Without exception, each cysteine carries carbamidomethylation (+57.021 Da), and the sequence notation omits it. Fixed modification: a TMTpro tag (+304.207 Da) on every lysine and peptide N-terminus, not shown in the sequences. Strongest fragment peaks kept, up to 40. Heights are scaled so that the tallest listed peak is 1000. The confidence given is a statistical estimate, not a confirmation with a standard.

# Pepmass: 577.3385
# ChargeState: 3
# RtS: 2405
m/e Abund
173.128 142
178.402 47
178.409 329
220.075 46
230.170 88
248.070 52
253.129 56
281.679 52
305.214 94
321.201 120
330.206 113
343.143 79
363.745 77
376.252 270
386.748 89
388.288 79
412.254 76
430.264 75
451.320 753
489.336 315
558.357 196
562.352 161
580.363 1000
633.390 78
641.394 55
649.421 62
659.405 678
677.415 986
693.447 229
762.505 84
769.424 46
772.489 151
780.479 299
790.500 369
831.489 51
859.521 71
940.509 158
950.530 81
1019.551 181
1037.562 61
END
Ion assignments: 451.320 [y1]; 580.363 [y2]; 693.447 [y3]; 780.479 [y4]; 940.509 [y5]; 376.252 [b1]; 489.336 [b2]; 677.415 [b4]; 790.500 [b5]; 950.530 [b6]; 1037.562 [b7]; 562.352 [y2-H2O]; 281.679 [y2-H2O++]; 558.357 [b3-H2O]; 659.405 [b4-H2O]; 772.489 [b5-H2O]; 1019.551 [b7-H2O]; 649.421 [a4]; 762.505 [a5]; 220.075 [int CS-CO]; 248.070 [int CS]; 305.214 [whole tag]
Top candidate: AISTICSLEK - 0.99
PTMs: only the fixed ones; Formula: C63[13C]14H134N14[15N]4O23S; Calculated mass: 1728.9941 Da; Bonds covered: 8 of 9; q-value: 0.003; Protein match: Anaphase-promoting complex subunit 7 (ANAPC7, Q9UJX3); Location: 220-229; Species: Homo sapiens

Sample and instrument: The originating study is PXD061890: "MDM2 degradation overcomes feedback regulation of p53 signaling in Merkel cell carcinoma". In terms of species, the sample is from Homo sapiens. Proteins were cut into peptides with trypsin. The fragmentation method was HCD, and the measurements were made on Orbitrap Fusion Lumos.